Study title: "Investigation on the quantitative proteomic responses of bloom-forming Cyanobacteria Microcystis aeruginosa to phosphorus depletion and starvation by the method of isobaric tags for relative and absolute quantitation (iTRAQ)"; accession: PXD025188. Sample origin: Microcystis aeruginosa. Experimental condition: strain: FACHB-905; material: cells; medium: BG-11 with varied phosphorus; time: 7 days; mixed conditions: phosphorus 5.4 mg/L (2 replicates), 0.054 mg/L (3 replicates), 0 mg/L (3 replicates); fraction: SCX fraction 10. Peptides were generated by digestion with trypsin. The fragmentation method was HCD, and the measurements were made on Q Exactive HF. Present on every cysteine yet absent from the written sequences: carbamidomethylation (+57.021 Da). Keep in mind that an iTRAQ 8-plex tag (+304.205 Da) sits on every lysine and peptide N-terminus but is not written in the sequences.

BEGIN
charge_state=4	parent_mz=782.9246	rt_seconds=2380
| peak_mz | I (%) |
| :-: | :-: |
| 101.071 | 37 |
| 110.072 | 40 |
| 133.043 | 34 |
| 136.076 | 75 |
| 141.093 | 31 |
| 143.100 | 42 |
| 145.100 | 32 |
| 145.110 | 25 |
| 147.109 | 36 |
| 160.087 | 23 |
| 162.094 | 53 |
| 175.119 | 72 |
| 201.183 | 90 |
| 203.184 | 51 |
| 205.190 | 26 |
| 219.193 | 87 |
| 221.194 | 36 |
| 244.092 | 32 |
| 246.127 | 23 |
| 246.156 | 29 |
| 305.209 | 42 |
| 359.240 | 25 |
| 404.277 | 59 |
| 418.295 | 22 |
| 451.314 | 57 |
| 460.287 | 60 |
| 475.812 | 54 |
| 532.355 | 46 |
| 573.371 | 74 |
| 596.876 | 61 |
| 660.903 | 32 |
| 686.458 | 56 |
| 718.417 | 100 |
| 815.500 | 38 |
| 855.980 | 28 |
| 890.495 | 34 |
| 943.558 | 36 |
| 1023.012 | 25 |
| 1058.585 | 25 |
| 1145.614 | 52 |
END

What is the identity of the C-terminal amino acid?
Arginine [R].

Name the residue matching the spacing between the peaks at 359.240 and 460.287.
The two peaks differ by 101.047; this matches threonine (T), residue mass 101.048.

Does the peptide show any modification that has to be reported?
No modifications to list.

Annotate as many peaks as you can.
- immonium Q, 101.071
- immonium C(cam), 133.043
- y1, 175.119
- QD internal, 244.092
- y2, 246.156
- intact tag, 305.209
- y3, 359.240
- b1, 404.277
- y4, 460.287
- b3++, 475.812
- b4++, 532.355
- y5, 573.371
- b5++, 596.876
- b6++, 660.903
- y6, 686.458
- b7++, 718.417
- y7, 815.500
- b9++, 855.980
- y8, 943.558
- y9, 1058.585
- y10, 1145.614

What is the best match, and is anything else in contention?
1. VNKLEQDQFCISDQEILTLAR (0.99)

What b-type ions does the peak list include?
b1, b3, b4, b5, b6, b7 and b9.

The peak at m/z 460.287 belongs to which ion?
m/z 460.287 is due to y4, that is, the last 4 residues (TLAR), charge 1+.

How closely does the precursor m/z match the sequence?
By calculation the m/z is 782.9272, which means an error of -3.3 ppm.